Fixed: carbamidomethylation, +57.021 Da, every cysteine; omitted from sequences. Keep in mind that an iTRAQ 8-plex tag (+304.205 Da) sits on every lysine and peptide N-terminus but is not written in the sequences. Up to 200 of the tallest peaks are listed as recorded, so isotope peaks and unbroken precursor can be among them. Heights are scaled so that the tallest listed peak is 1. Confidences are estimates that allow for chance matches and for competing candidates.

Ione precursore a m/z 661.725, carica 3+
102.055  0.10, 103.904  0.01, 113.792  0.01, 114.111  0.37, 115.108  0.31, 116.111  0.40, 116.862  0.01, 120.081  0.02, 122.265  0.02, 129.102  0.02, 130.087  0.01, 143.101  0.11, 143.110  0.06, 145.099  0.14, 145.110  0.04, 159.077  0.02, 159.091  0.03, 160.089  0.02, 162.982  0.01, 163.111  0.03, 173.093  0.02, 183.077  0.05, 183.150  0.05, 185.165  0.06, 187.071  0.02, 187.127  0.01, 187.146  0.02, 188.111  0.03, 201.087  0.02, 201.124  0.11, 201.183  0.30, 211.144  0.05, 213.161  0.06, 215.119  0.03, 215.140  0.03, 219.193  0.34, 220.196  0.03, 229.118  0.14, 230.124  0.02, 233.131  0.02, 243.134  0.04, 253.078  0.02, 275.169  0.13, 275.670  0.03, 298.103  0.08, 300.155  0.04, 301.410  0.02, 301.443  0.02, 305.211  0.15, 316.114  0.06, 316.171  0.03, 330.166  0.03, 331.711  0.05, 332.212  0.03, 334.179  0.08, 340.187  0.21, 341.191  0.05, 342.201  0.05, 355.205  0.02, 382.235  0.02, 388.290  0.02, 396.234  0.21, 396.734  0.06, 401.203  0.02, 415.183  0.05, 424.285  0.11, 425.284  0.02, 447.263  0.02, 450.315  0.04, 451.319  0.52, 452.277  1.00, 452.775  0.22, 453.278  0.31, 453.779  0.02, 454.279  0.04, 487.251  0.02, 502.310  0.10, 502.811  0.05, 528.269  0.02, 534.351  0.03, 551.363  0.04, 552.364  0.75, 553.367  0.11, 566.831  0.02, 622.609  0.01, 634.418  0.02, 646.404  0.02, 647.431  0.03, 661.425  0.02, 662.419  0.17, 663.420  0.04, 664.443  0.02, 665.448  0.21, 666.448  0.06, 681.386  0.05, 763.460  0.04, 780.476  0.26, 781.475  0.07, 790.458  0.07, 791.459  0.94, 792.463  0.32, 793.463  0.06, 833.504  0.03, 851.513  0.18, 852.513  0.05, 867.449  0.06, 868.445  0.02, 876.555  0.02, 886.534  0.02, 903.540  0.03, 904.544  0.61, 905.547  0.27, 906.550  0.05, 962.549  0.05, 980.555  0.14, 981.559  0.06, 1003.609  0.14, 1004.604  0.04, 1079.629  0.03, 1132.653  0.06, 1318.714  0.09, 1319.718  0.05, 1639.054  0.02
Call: FPLELVEADLTK, very strong
Matched intensity: 75%
Bond coverage: 9 of 11
Source protein: Uncharacterized oxidoreductase (C7M84_006449, A0A3R7MFJ8)
Protein positions: 199-210
Neutral mass: 1982.153 Da
Labelled peaks:
  452.277 b(1)
  791.459 b(4)
  552.364 y(2)
  904.544 b(5)
  451.319 y(1)
  116.111 reporter ion
  114.111 reporter ion
  792.463 b(4) M+1
  453.278 b(1) M+1
  115.108 reporter ion
  905.547 b(5) M+1
  780.476 y(4)
  665.448 y(3)
  340.187 PLE internal
  851.513 y(5)
  305.211 intact tag
  1003.609 b(6)
  980.555 y(6)
  229.118 VE internal
  553.367 y(2) M+1
  424.285 a(1)
  201.124 VE-28 internal
  102.055 immonium E
  1318.714 b(9)
  298.103 EAD-18 internal
  781.475 y(4) M+1
  981.559 y(6) M+1
  213.161 LV internal
  666.448 y(3) M+1
  316.114 EAD internal
  793.463 b(4) M+2
  1132.653 b(7)
  185.165 LV-28 internal
  906.550 b(5) M+2
  962.549 y(6)-18
  341.191 PLE internal M+1
  1319.718 b(9) M+1
  342.201 ELV internal
  211.144 PL internal
  183.077 EA-18 internal
  183.150 PL-28 internal
  852.513 y(5) M+1
  415.183 VEAD internal
  454.279 b(1) M+2
  1004.604 b(6) M+1
  243.134 LE internal
  763.460 a(4)
  300.155 VEA internal
  215.140 LT internal
  647.431 y(3)-18
  833.504 y(5)-18
  534.351 y(2)-18
  330.166 DLT internal
  1079.629 y(7)
  173.093 EA-28 internal
  187.146 LT-28 internal
  634.418 a(3)
  230.124 VE internal M+1
  187.071 AD internal
  886.534 b(5)-18
  401.203 ADLT internal
  159.077 AD-28 internal
  201.087 EA internal

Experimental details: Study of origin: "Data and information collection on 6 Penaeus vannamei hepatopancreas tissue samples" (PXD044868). The sample under study is from Penaeus vannamei. The sample: material: hepatopancreas; treatment: white spot syndrome virus infection; time: 12 h post infection. Peptides were generated by digestion with trypsin. Data were collected on Q Exactive HF.